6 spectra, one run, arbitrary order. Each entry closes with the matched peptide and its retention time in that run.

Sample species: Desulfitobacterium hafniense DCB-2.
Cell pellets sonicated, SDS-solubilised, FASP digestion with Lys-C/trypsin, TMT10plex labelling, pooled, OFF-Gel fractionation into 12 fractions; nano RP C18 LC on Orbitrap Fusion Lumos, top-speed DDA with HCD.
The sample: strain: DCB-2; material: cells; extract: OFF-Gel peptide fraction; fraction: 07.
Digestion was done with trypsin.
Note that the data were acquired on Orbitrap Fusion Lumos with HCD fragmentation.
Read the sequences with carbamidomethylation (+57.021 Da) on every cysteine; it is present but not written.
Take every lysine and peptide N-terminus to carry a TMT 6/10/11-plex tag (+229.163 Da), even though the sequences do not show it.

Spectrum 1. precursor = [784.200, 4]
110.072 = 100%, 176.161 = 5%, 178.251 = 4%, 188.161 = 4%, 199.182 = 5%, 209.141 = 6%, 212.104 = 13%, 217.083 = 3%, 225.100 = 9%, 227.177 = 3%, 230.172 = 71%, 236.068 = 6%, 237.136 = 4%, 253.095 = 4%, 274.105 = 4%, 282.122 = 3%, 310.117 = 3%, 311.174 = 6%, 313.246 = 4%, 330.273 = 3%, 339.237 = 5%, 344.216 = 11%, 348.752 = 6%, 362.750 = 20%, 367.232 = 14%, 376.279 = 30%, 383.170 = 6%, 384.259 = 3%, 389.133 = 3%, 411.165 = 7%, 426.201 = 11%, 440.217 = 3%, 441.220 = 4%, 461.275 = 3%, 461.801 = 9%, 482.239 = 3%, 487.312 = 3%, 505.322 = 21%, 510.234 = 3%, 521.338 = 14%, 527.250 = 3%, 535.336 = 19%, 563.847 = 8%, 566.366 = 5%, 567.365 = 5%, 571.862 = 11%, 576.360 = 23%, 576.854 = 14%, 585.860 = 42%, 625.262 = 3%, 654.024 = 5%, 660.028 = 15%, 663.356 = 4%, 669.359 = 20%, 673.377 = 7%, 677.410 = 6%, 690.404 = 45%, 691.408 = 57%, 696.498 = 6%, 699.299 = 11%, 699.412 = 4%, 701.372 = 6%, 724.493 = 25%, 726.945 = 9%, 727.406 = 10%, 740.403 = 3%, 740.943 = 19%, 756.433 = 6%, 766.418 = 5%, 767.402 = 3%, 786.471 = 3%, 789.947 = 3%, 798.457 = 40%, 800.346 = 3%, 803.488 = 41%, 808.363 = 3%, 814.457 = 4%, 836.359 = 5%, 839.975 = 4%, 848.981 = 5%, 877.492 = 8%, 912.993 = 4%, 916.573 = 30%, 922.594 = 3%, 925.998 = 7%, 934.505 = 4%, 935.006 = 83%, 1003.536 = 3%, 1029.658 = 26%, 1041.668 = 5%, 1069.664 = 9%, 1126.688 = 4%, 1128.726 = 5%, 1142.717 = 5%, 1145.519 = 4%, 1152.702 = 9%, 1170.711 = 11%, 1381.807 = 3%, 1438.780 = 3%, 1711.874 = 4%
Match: HKPTFTPNVDTGDHVIIINAEK - confident
Explained peaks: 376.279: y1, 505.322: y2, 576.360: y3, 690.404: y4, 803.488: y5, 916.573: y6, 1029.658: y7, 1128.726: y8, 367.232: b1, 724.493: b2, 362.750: b2^2, 922.594: b4, 461.801: b4^2, 1069.664: b5, 535.336: b5^2, 1170.711: b6, 585.860: b6^2, 1381.807: b8, 691.408: b8^2, 461.275: b8^3, 740.943: b9^2, 798.457: b10^2, 848.981: b11^2, 877.492: b12^2, 935.006: b13^2, 1003.536: b14^2, 669.359: b14^3, 487.312: y2-H2O, 673.377: y4-NH3, 1152.702: b6-H2O, 576.854: b6-H2O^2, 789.947: b10-NH3^2, 839.975: b11-H2O^2, 925.998: b13-H2O^2, 339.237: a1, 696.498: a2, 1041.668: a5, 1142.717: a6, 199.182: internal II-CO, 209.141: internal HV-CO, 212.104: internal PN, 217.083: internal DT, 225.100: internal DH-CO, 227.177: internal II, 237.136: internal HV, 253.095: internal DH, 274.105: internal DTG, 310.117: internal GDH, 311.174: internal PNV, 389.133: internal DTGD, 411.165: internal TGDH, 426.201: internal PNVD, 527.250: internal PNVDT, 110.072: imm H, 230.172: intact tag
Eluted at 81.5 min

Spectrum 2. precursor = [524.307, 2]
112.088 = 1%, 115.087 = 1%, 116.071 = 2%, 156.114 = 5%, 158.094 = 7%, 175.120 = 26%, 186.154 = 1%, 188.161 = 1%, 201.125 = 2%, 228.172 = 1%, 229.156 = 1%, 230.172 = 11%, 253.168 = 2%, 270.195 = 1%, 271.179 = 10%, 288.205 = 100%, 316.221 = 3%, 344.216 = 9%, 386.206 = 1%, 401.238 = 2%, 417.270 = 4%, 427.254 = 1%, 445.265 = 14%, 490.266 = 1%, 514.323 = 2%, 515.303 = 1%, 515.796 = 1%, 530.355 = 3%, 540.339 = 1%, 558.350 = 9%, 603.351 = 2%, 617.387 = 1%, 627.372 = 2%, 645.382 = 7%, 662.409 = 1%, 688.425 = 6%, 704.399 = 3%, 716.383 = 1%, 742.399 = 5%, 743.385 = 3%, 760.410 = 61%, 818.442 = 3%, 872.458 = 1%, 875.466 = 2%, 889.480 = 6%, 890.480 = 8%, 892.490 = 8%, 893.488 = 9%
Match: NTLSDLR - confident
Explained peaks: 175.120: y1, 288.205: y2, 490.266: y4, 603.351: y5, 704.399: y6, 344.216: b1, 445.265: b2, 558.350: b3, 645.382: b4, 760.410: b5, 158.094: y1-NH3, 270.195: y2-H2O, 271.179: y2-NH3, 386.206: y3-NH3, 427.254: b2-H2O, 540.339: b3-H2O, 627.372: b4-H2O, 742.399: b5-H2O, 743.385: b5-NH3, 316.221: a1, 417.270: a2, 530.355: a3, 617.387: a4, 515.303: parent-H2O^2, 515.796: parent-NH3^2, 201.125: internal LS, 112.088: imm R-NH3, 230.172: intact tag
Eluted at 63.5 min

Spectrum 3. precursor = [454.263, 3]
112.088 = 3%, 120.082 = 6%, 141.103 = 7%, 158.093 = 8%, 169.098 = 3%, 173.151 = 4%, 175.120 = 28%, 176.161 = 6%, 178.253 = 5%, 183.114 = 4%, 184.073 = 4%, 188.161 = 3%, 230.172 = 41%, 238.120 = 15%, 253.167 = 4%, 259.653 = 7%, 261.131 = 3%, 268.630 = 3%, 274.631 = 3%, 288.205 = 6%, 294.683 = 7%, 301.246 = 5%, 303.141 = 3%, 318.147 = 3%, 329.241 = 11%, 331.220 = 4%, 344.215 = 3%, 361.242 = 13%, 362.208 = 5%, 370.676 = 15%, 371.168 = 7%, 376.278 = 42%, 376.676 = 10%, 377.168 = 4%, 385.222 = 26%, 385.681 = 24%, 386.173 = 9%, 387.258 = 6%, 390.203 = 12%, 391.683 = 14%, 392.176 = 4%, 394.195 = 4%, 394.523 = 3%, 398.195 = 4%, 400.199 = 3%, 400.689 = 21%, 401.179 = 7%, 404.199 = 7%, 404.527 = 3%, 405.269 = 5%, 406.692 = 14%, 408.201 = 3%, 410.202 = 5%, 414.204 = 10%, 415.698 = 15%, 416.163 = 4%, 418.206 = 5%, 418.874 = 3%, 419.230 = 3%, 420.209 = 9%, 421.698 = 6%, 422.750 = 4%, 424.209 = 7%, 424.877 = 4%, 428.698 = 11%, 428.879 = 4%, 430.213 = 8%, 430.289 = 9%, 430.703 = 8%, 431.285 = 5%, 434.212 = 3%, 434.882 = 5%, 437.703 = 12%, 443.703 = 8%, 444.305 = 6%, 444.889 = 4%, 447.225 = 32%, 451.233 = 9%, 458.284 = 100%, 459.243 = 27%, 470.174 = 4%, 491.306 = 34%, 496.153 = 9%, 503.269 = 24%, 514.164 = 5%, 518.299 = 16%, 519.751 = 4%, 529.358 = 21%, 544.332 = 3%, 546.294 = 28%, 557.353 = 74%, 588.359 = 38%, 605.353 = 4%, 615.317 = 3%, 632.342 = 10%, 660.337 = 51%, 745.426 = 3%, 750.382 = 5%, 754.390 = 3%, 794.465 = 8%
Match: CGVNLPDK - confident
Explained peaks: 376.278: y1, 491.306: y2, 588.359: y3, 294.683: y3^2, 390.203: b1, 447.225: b2, 546.294: b3, 660.337: b4, 362.208: a1, 419.230: a2, 518.299: a3, 632.342: a4, 230.172: intact tag
Eluted at 72.2 min

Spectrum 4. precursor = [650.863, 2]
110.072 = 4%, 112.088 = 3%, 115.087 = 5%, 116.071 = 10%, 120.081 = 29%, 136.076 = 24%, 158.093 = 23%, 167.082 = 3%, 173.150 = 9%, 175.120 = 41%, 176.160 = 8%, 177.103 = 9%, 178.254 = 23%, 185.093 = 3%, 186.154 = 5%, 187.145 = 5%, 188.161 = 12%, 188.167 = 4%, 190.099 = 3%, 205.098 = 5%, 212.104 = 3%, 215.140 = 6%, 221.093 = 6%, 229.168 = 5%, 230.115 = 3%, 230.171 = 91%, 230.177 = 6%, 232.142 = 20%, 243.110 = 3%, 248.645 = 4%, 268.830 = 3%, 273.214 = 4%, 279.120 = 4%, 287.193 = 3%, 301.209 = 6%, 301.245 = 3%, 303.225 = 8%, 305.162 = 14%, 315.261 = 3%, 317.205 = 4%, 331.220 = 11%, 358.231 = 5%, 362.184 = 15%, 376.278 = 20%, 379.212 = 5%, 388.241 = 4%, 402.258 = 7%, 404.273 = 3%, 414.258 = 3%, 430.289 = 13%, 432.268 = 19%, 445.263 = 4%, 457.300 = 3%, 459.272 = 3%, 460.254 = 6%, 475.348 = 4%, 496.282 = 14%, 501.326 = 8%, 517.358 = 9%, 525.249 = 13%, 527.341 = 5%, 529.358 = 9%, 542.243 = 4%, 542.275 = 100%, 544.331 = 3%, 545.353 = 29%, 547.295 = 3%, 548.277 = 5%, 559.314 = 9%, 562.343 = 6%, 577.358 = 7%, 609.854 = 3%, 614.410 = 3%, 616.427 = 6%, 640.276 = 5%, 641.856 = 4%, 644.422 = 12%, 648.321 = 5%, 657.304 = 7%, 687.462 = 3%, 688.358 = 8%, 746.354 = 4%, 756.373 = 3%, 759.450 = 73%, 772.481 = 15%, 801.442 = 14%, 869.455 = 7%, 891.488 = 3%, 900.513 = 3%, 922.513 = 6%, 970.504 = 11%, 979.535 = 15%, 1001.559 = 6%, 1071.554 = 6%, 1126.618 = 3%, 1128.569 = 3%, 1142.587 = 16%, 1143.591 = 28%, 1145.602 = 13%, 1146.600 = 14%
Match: TTLVDYGFR - confident
Explained peaks: 175.120: y1, 379.212: y3, 542.275: y4, 657.304: y5, 756.373: y6, 869.455: y7, 970.504: y8, 331.220: b1, 432.268: b2, 545.353: b3, 644.422: b4, 759.450: b5, 922.513: b6, 979.535: b7, 158.093: y1-NH3, 305.162: y2-NH3, 362.184: y3-NH3, 525.249: y4-NH3, 640.276: y5-NH3, 414.258: b2-H2O, 527.341: b3-H2O, 303.225: a1, 404.273: a2, 517.358: a3, 616.427: a4, 641.856: parent-H2O^2, 177.103: internal GF-CO, 187.145: internal TL-CO, 205.098: internal GF, 215.140: internal TL, 221.093: internal YG, 112.088: imm R-NH3, 120.081: imm F, 136.076: imm Y, 230.171: intact tag
Eluted at 86.5 min

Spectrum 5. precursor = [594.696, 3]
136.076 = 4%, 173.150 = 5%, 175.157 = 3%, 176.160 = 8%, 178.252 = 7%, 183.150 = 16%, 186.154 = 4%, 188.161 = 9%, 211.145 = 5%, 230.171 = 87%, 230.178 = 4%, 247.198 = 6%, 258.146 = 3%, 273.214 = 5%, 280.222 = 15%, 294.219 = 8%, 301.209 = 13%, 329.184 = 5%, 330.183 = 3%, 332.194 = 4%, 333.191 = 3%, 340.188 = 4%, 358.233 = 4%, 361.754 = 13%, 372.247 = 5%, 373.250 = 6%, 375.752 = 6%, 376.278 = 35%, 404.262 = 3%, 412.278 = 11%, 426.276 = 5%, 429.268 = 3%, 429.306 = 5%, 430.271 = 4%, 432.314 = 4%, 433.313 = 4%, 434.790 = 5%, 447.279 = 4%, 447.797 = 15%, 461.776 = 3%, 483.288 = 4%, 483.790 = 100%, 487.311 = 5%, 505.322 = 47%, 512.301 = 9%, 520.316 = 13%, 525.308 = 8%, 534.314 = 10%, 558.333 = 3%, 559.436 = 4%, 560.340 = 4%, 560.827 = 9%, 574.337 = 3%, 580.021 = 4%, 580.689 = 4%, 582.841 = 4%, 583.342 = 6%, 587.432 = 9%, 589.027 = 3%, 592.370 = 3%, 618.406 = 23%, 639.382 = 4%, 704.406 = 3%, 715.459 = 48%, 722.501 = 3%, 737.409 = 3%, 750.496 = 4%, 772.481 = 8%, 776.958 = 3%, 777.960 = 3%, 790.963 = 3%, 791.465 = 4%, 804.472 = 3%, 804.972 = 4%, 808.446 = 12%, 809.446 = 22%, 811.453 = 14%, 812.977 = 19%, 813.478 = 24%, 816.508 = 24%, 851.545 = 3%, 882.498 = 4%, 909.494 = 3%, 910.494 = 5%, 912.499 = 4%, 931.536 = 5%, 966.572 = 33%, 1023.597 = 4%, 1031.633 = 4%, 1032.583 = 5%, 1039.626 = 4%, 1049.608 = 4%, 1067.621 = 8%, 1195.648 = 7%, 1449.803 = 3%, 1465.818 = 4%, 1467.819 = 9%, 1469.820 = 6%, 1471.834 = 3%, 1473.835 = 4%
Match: KYTDTPIEK - confident
Explained peaks: 376.278: y1, 505.322: y2, 618.406: y3, 715.459: y4, 358.233: y4^2, 816.508: y5, 931.536: y6, 1032.583: y7, 1195.648: y8, 587.432: b1, 294.219: b1^2, 750.496: b2, 375.752: b2^2, 851.545: b3, 426.276: b3^2, 966.572: b4, 483.790: b4^2, 1067.621: b5, 534.314: b5^2, 582.841: b6^2, 639.382: b7^2, 487.311: y2-H2O, 1049.608: b5-H2O, 525.308: b5-H2O^2, 559.436: a1, 722.501: a2, 1039.626: a5, 183.150: internal PI-CO, 211.145: internal PI, 340.188: internal PIE, 136.076: imm Y, 230.171: intact tag, 583.342: b6^2 iso1
Eluted at 67.9 min

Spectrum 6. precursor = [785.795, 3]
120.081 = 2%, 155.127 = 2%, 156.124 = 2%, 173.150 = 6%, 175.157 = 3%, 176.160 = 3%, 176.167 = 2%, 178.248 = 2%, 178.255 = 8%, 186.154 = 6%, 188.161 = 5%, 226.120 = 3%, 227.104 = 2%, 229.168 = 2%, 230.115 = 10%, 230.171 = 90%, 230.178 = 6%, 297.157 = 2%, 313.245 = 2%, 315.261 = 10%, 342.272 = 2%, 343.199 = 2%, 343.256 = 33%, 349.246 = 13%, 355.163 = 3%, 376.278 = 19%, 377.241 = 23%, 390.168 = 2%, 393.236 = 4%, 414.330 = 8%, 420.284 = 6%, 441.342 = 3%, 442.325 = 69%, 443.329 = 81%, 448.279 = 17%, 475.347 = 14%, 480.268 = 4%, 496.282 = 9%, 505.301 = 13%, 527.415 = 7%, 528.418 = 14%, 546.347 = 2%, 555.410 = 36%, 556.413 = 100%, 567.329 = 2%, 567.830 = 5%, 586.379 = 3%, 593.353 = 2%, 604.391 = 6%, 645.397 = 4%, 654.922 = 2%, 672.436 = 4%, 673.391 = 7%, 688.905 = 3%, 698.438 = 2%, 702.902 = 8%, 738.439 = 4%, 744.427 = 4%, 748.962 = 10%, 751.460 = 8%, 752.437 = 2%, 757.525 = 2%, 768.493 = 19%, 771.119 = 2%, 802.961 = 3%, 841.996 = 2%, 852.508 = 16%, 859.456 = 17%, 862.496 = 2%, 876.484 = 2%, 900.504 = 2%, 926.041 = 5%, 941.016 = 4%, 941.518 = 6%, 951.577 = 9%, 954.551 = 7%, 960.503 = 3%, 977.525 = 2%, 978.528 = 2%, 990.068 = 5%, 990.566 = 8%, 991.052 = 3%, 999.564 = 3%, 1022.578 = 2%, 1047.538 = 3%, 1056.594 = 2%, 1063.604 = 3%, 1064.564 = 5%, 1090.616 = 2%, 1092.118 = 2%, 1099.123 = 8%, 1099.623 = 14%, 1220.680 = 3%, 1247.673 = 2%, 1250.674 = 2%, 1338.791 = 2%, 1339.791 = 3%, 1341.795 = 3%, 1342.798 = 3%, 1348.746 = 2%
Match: FAGPAADTSKVTFEVK - confident
Explained peaks: 376.278: y1, 475.347: y2, 604.391: y3, 751.460: y4, 852.508: y5, 951.577: y6, 654.922: y7^2, 698.438: y8^2, 748.962: y9^2, 841.996: y11^2, 926.041: y13^2, 954.551: y14^2, 990.068: y15^2, 377.241: b1, 448.279: b2, 505.301: b3, 673.391: b5, 744.427: b6, 859.456: b7, 960.503: b8, 1047.538: b9, 702.902: b10^2, 752.437: b11^2, 802.961: b12^2, 941.016: b14^2, 586.379: y3-H2O, 349.246: a1, 420.284: a2, 645.397: a5, 226.120: internal AGP, 297.157: internal AGPA, 355.163: internal PAAD, 546.347: internal TSK, 120.081: imm F, 230.171: intact tag, 941.518: b14^2 iso1, 990.566: y15^2 iso1
Eluted at 91.1 min